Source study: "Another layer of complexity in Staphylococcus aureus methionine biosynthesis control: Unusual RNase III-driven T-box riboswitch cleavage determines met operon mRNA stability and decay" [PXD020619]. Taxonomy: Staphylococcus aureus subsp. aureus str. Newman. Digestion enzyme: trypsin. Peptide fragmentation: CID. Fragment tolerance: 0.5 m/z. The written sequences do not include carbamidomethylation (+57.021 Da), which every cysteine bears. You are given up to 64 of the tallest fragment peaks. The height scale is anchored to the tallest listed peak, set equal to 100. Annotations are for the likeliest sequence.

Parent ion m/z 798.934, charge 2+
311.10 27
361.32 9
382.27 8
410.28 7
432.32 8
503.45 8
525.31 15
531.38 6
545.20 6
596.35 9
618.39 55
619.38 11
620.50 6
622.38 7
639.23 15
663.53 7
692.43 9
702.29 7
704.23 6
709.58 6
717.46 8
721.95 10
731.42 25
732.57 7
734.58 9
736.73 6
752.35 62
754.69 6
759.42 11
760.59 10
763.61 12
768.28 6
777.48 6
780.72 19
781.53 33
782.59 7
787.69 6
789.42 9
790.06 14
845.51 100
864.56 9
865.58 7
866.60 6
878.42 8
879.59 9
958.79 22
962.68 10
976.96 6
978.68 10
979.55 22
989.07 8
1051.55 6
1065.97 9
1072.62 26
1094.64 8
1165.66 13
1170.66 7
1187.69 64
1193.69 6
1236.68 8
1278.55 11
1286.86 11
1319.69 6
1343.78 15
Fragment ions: y3+ +TLK = 361.32, y4+ +A = 432.32, y5+ +A = 503.45, y6+ +D = 618.39, y7+ +I = 731.42, y8+ +N = 845.51, y10+ +NI = 1072.62, y11+ +D = 1187.69, y12+ +V = 1286.86, y13+ +G = 1343.78, y14++ +V = 721.95, b4+ = 311.10, b5+ +V = 410.28, b6+ +D = 525.31, b7+ +N = 639.23, b8+ +I = 752.35, b10+ +NI = 979.55, b11+ +D = 1094.64, b12+ +A = 1165.66, b13+ +A = 1236.68, y11-NH3+ = 1170.66, y13-H2O++ = 663.53, b7-NH3+ = 622.38, b14-H2O+ = 1319.69, a5+ = 382.27, prec-H2O++ = 790.06, y6+ isotope = 619.38, y7+ isotope = 732.57
Putative IDs:
#1 [+26.0157]-AGVGVDNINIDAATLK - 85%
#2 something unlisted - 15%
PTMs: an acetaldehyde adduct on the N-terminus; Share of listed intensity explained: 64%; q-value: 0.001; Observed mass: 1595.853 Da